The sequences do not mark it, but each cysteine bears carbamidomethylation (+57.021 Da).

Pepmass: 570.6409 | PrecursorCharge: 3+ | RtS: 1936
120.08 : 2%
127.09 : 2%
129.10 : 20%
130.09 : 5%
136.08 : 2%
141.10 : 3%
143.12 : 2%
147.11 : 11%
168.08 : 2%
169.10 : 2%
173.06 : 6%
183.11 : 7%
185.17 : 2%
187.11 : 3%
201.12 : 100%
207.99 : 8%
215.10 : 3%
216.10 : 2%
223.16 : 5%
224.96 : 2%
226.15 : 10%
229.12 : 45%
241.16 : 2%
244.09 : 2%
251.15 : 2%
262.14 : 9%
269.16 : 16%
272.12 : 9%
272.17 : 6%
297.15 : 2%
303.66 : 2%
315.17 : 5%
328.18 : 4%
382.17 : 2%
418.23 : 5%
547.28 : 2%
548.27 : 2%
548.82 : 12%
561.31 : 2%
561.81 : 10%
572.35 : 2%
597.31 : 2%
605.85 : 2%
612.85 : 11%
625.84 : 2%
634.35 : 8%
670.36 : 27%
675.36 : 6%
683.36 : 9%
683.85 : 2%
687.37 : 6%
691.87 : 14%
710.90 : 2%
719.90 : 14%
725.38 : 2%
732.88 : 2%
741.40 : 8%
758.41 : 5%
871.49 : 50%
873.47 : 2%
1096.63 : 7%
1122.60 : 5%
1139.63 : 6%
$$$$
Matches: unassigned

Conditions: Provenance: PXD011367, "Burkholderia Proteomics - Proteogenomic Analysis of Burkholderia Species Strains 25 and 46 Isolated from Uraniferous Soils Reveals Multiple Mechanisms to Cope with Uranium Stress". The biological source of the sample is Burkholderia sp. H5.7(2011). The digesting enzyme was trypsin. Instrument of acquisition: Q Exactive.